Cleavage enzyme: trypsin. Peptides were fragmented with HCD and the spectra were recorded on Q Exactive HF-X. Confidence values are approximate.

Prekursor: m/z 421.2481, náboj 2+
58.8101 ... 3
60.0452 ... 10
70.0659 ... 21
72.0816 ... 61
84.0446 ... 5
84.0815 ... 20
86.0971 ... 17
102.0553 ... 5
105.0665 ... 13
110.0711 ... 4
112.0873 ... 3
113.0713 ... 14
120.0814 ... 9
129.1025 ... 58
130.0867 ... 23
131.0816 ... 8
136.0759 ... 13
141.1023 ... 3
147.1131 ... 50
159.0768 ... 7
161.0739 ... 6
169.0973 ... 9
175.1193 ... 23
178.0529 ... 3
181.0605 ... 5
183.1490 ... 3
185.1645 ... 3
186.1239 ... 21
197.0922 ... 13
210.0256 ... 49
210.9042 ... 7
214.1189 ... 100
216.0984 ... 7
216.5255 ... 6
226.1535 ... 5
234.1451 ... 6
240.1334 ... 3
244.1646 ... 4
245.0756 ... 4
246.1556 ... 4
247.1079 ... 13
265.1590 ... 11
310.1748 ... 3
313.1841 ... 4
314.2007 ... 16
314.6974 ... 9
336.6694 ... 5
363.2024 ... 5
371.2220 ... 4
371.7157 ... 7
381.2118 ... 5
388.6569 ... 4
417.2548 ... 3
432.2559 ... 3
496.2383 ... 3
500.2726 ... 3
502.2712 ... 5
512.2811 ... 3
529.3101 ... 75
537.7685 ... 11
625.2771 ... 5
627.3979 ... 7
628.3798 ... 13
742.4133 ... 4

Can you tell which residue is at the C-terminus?
That is arginine (R).

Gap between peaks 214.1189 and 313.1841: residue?
Delta = 99.0652; match: valine (V) (residue mass 99.0684).

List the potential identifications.
VNVPKER (95%)

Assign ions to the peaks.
{"immonium P": 70.07, "immonium V": 72.08, "immonium E-H2O": 84.04, "immonium K-NH3": 84.08, "immonium E": 102.06, "immonium R-NH3": 112.09, "y1": 175.12, "a2": 186.12, "b2-NH3": 197.09, "b2": 214.12, "internal PK": 226.15, "y4 2+": 265.16, "b3": 313.18, "y5 2+": 314.70, "y6-NH3 2+": 363.20, "y6 2+": 371.72, "y3": 432.26, "y4-NH3": 512.28, "y4": 529.31, "y5": 628.38, "y6": 742.41}

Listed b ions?
b2 and b3.

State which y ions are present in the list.
y1, y3, y4, y5 and y6.

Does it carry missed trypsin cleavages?
Total missed: 1 (after K5).